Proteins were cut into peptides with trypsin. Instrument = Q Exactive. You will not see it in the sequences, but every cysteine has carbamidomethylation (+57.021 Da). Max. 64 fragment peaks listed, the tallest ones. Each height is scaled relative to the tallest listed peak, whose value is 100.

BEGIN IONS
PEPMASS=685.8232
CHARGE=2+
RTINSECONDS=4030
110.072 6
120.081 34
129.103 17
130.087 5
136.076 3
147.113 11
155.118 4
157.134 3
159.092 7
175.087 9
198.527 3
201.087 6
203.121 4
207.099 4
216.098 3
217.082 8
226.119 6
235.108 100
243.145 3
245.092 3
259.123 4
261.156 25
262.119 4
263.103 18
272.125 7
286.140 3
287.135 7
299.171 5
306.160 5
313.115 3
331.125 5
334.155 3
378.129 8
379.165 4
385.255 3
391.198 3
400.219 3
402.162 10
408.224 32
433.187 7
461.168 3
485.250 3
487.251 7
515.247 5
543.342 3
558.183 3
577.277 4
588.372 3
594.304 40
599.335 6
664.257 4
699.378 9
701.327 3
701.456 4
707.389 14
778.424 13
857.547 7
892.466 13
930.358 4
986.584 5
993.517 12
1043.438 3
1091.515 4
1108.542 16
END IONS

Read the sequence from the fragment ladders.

Charge 2+ and m/z 685.8232 put the neutral mass of the precursor at 1369.632 Da.

With water plus a proton (19.018) as the starting point, the y ladder from the C-terminus reads:
y1 147.113: +128.095 = K
y2 261.156: +114.043 = N
y3 408.224: +147.068 = F
y4 594.304: +186.080 = W
y5 707.389: +113.085 = L/I
y6 778.424: +71.035 = A
y7 892.466: +114.042 = N
y8 993.517: +101.051 = T
y9 1108.542: +115.025 = D
MH+ minus the last y ion: 262.10 = perhaps D + F, or M + M (order unknown)

Stepping through the b ions from the N-terminus, beginning from a proton (1.007):
b2 263.103: +262.096 = perhaps D + F, or M + M (order unknown)
b3 378.129: +115.026 = D
b 664.257: +286.128 = a stretch that the mass alone does not identify

Sequence with mass gaps: [gap 262.096]DTNALWFNK. Leu and Ile weigh the same, so both are written L.

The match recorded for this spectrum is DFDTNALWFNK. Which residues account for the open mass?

DF weighs 262.095, for the gap of 262.096.
Total: 1369.630 Da calculated, 1369.632 Da from the precursor.

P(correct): 99%
Annotation: imm F (120.081), y1-H2O+ (129.103), y1-NH3+ (130.087), y1+ (147.113), imm W (159.092), internal TN (216.098), internal DT (217.082), a2+ (235.108), y2-H2O+ (243.145), b2-H2O+ (245.092), y2+ (261.156), internal FN (262.119), b2+ (263.103), internal TNA (287.135), internal NAL (299.171), internal WF-CO (306.160), internal DTN-H2O (313.115), internal DTN (331.125), internal WF (334.155), b3+ (378.129), y3-NH3+ (391.198), internal TNAL (400.219), internal DTNA (402.162), y3+ (408.224), b4-H2O+ (461.168), internal NALW (485.250), y4-NH3+ (577.277), y4+ (594.304), b6+ (664.257), y5+ (707.389), y6+ (778.424), y7+ (892.466), y8+ (993.517), y9-NH3+ (1091.515), y9+ (1108.542)
Probable second peptide in the scan: AEALEGVIGVLTAK, charge 2, m/z 685.90; its peaks: b2+ (201.087), b3+ (272.125), y6+ (588.372), y7+ (701.456), y9+ (857.547), y10+ (986.584)